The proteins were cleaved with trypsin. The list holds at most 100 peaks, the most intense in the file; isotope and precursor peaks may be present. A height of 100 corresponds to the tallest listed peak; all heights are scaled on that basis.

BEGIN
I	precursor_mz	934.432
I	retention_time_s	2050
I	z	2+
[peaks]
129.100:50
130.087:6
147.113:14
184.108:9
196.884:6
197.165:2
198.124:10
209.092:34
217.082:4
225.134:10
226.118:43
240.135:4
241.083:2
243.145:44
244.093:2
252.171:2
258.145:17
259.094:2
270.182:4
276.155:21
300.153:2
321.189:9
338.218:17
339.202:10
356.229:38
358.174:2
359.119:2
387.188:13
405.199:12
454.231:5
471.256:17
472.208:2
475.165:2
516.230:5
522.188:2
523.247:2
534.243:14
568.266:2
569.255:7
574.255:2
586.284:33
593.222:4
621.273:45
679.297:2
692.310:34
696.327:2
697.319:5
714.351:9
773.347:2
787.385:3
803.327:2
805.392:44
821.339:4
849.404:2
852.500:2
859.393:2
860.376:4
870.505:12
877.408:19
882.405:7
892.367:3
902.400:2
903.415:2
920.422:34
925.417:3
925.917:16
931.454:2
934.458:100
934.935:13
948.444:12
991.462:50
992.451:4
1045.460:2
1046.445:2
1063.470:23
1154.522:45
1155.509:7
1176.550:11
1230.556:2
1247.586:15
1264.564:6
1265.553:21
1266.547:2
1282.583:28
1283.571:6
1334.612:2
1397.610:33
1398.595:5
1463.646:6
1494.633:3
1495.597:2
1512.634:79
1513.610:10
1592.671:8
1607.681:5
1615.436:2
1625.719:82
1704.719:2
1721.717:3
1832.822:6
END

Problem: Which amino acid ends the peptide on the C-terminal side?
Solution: Lysine, symbol K.

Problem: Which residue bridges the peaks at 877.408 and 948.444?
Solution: Between the peaks lies a gap of 71.036, matching alanine (A), for which the residue mass is 71.037.

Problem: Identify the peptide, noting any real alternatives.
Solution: {"NKLDDQYADLASEEEK": "99%"}

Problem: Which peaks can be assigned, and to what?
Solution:
mz,ion
130.087,y1-NH3
147.113,y1
217.082,internal SE
225.134,b2-H2O
226.118,b2-NH3
241.083,internal EE-H2O
243.145,b2
244.093,internal DQ
258.145,y2-H2O
259.094,internal EE
276.155,y2
300.153,internal ADL
338.218,b3-H2O
339.202,b3-NH3
356.229,b3
359.119,internal DDQ
387.188,y3-H2O
405.199,y3
454.231,b4-NH3
471.256,b4
475.165,internal SEEE
516.230,y4-H2O
534.243,y4
568.266,b5-H2O
569.255,b5-NH3
586.284,b5
621.273,y5
692.310,y6
696.327,b6-H2O
697.319,b6-NH3
787.385,y7-H2O
805.392,y7
859.393,b7-H2O
860.376,b7-NH3
877.408,b7
920.422,y8
925.417,p-H2O²⁺
925.917,p-NH3²⁺
948.444,b8
991.462,y9
1045.460,b9-H2O
1046.445,b9-NH3
1063.470,b9
1154.522,y10
1176.550,b10
1230.556,b11-NH3
1247.586,b11
1264.564,y11-H2O
1265.553,y11-NH3
1266.547,y11-NH3 iso1
1282.583,y11
1334.612,b12
1397.610,y12
1494.633,y13-H2O
1495.597,y13-NH3
1512.634,y13
1625.719,y14
1704.719,b15-NH3